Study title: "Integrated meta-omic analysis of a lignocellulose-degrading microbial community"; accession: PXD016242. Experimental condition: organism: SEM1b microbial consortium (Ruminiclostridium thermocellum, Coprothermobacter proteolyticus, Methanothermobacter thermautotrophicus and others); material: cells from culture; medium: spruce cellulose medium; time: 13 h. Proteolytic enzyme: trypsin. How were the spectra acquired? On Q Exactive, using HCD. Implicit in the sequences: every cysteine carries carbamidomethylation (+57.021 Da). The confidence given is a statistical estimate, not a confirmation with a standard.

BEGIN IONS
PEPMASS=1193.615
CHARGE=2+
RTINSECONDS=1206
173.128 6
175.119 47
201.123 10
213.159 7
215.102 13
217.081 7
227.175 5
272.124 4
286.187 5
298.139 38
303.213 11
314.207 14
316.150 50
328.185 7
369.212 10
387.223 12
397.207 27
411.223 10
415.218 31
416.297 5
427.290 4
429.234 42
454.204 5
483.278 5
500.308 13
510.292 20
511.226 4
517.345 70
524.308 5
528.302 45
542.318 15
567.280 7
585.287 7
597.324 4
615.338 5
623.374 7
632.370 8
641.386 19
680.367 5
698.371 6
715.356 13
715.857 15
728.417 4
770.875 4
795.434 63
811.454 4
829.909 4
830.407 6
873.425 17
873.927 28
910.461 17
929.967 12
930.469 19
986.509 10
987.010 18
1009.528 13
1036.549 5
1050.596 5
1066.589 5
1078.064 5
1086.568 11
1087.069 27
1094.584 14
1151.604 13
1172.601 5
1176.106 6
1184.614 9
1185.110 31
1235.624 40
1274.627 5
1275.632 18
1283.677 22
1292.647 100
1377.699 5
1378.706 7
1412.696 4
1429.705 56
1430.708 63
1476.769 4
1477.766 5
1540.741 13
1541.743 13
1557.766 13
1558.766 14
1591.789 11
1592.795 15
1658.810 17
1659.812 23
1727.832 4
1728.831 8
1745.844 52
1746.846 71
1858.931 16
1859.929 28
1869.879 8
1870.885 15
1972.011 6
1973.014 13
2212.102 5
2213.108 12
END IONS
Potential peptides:
1) VDTVLISTQHGPEVDYDTIKR, secure, 99%
Matched intensity: 89%
Precursor neutral mass: 2385.215 Da
Matched peaks: 175.119 y1 +R, 303.213 y2 +K, 416.297 y3 +I, 517.345 y4 +T, 632.370 y5 +D, 795.434 y6 +Y, 910.461 y7 +D, 1009.528 y8 +V, 1235.624 y10 +PE, 1292.647 y11 +G, 1429.705 y12 +H, 715.356 y12^2, 1557.766 y13 +Q, 1658.810 y14 +T, 829.909 y14^2, 1745.844 y15 +S, 873.425 y15^2, 1858.931 y16 +I, 929.967 y16^2, 1972.011 y17 +L, 986.509 y17^2, 1086.568 y19^2 +TV, 215.102 b2 +VD, 316.150 b3 +T, 415.218 b4 +V, 528.302 b5 +L, 641.386 b6 +I, 728.417 b7 +S, 1094.584 b10 +TQH, 1151.604 b11 +G, 1377.699 b13 +PE, 1476.769 b14 +V, 1591.789 b15 +D, 1869.879 b17 +YD, 2212.102 b20 +TIK, 286.187 y2-NH3, 1274.627 y11-H2O, 1540.741 y13-NH3, 770.875 y13-NH3^2, 1727.832 y15-H2O, 1728.831 y15-NH3, 298.139 b3-H2O, 397.207 b4-H2O, 510.292 b5-H2O, 623.374 b6-H2O, 811.454 b8-H2O, 387.223 a4, 500.308 a5, 1066.589 a10, 1184.614 precursor-H2O^2, 1185.110 precursor-NH3^2, 173.128 internal-TV-CO, 201.123 internal-TV, 213.159 internal-VL, 217.081 internal-DT, 227.175 internal-LI, 314.207 internal-TVL, 427.290 internal-TVLI, 429.234 internal-DTVL, 454.204 internal-STQH, 715.857 y12^2 iso1, 830.407 y14^2 iso1, 873.927 y15^2 iso1, 930.469 y16^2 iso1, 987.010 y17^2 iso1, 1087.069 y19^2 iso1, 1378.706 b13 iso1, 1430.708 y12 iso1, 1477.766 b14 iso1, 1541.743 y13-NH3 iso1, 1558.766 y13 iso1, 1592.795 b15 iso1, 1659.812 y14 iso1, 1746.846 y15 iso1, 1859.929 y16 iso1, 1870.885 b17 iso1, 1973.014 y17 iso1